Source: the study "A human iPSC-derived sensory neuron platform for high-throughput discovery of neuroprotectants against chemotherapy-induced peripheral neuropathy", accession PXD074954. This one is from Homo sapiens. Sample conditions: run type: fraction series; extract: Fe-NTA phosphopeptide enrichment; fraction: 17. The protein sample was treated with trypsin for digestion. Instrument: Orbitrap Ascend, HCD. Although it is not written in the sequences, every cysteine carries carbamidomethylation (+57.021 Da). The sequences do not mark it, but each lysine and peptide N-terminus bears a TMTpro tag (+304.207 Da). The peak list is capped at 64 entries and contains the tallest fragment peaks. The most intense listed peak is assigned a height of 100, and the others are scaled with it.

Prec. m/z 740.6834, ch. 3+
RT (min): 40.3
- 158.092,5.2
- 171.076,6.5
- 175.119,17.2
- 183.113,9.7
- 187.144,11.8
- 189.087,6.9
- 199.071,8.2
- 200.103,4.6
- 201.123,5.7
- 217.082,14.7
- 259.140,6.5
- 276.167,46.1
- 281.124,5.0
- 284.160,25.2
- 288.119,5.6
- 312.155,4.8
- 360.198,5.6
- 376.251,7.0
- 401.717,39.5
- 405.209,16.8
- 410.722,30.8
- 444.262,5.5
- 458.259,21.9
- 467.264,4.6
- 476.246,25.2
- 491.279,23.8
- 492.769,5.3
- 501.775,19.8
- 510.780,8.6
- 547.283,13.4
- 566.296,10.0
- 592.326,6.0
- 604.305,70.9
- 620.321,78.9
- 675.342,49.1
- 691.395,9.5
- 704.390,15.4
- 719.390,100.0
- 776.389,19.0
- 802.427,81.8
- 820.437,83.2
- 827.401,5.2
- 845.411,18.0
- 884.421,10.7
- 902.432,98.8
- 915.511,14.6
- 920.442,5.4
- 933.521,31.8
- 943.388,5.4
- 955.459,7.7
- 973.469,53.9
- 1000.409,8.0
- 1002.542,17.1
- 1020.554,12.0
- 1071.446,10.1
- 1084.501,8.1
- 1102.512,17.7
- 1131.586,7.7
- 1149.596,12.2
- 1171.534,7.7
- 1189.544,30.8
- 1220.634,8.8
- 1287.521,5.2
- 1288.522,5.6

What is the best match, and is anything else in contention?
1. ADEVTLSEAGS(ph)TAGAAETR	98%

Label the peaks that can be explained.
| m/z | ion |
|---|---|
| 158.092 | y1-NH3 |
| 175.119 | y1 |
| 183.113 | internal VT-H2O |
| 189.087 | internal SE-CO |
| 199.071 | internal SE-H2O |
| 200.103 | internal AGA |
| 201.123 | internal VT |
| 217.082 | internal SE |
| 259.140 | y2-NH3 |
| 276.167 | y2 |
| 288.119 | internal SEA |
| 376.251 | b1 |
| 405.209 | y3 |
| 476.246 | y4 |
| 491.279 | b2 |
| 547.283 | y5 |
| 592.326 | a3 |
| 604.305 | y6 |
| 620.321 | b3 |
| 675.342 | y7 |
| 691.395 | a4 |
| 719.390 | b4 |
| 776.389 | y8 |
| 802.427 | b5-H2O |
| 820.437 | b5 |
| 845.411 | y9-H3PO4 |
| 902.432 | y10-H3PO4 |
| 915.511 | b6-H2O |
| 933.521 | b6 |
| 943.388 | y9 |
| 973.469 | y11-H3PO4 |
| 1000.409 | y10 |
| 1002.542 | b7-H2O |
| 1020.554 | b7 |
| 1071.446 | y11 |
| 1102.512 | y12-H3PO4 |
| 1131.586 | b8-H2O |
| 1149.596 | b8 |
| 1189.544 | y13-H3PO4 |
| 1220.634 | b9 |
| 1287.521 | y13 |
| 1288.522 | y13 isotope |

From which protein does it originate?
Paralemmin-1 (PALM, O75781), residues 239 to 257.